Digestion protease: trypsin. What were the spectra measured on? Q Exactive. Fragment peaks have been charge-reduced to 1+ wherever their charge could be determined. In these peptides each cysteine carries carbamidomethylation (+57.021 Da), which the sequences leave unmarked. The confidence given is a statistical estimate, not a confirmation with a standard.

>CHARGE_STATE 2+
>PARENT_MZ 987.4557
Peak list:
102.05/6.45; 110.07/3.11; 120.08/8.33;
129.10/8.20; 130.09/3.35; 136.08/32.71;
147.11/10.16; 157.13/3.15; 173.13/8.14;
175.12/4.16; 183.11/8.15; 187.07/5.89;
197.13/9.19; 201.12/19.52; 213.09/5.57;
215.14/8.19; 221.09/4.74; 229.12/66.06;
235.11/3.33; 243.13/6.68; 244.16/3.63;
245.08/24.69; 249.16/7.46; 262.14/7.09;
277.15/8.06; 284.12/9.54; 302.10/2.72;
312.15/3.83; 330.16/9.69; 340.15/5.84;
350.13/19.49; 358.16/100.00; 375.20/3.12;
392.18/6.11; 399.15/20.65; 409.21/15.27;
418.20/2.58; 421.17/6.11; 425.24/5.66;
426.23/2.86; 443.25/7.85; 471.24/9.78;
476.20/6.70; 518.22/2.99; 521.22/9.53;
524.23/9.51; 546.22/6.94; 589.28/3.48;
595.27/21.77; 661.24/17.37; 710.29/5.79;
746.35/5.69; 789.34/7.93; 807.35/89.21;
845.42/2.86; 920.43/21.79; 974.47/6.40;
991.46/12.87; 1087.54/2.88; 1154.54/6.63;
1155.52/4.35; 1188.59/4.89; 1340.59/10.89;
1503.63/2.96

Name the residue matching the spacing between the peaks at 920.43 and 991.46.
A gap of 71.03 fits alanine (A), residue mass 71.04.

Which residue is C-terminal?
K (lysine).

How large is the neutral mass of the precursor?
1972.897 Da, which is the difference m/z − 1.00728 multiplied by 2.

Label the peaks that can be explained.
b3 (358.16) | y7 (807.35) | b2 (229.12) | immonium Y (136.08) | int(DE) (245.08) | y8 (920.43) | y5 (595.27) | int(PDAD) (399.15) | a2 (201.12) | int(YGE) (350.13) | int(PDADFD) (661.24) | y3 (409.21) | y9 (991.46) | y12 (1340.59) | y1 (147.11) | b4 (471.24) | a3 (330.16) | int(PDA) (284.12) | int(DEIY) (521.22) | y4 (524.23) | immonium F (120.08) | y1-H2O (129.10) | int(EI-CO) (215.14) | int(IY) (277.15) | y7-H2O (789.34) | a4 (443.25) | int(IY-CO) (249.16) | y2 (262.14) | int(PDADF) (546.22) | int(EI) (243.13) | y10 (1154.54) | immonium E (102.05) | int(GEYA) (421.17) | y3-NH3 (392.18) | int(GE) (187.07) | b3-H2O (340.15) | y6 (710.29) | int(PD) (213.09) | int(YG) (221.09) | y1-NH3 (130.09) | int(YA) (235.11) | int(DAD) (302.10)

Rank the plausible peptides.
LDEIYGEYALPDADFDK
Estimated probability: 0.99
Lower-ranked matches: none found

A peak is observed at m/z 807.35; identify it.
The ion observed at m/z 807.35 is y7. It represents the last 7 residues (PDADFDK), charge 1+.